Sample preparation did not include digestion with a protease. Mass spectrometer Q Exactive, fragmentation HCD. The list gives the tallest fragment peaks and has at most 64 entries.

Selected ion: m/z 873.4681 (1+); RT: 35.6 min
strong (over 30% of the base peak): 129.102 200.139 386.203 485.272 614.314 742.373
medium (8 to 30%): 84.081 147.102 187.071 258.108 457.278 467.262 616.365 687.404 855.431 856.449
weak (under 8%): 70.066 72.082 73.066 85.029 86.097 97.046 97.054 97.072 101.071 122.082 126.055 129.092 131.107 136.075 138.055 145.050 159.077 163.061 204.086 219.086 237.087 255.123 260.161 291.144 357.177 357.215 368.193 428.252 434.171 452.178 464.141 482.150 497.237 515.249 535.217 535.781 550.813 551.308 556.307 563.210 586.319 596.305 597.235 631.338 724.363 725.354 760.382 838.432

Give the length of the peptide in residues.
8 residues in total.

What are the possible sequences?
GEAKVEQL
Estimated probability: 99%

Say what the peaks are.
260.161 = y2 | 616.365 = y5 | 687.404 = y6 | 187.071 = b2 | 258.108 = b3 | 386.203 = b4 | 485.272 = b5 | 614.314 = b6 | 742.373 = b7 | 368.193 = b4-H2O | 467.262 = b5-H2O | 596.305 = b6-H2O | 724.363 = b7-H2O | 159.077 = a2 | 457.278 = a5 | 586.319 = a6 | 856.449 = precursor-NH3 | 200.139 = internal AK | 357.177 = internal VEQ | 357.215 = internal KVE | 428.252 = internal EAKV | 72.082 = imm V | 84.081 = imm K-NH3 | 86.097 = imm L/I | 101.071 = imm Q

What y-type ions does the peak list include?
y2, y5 and y6.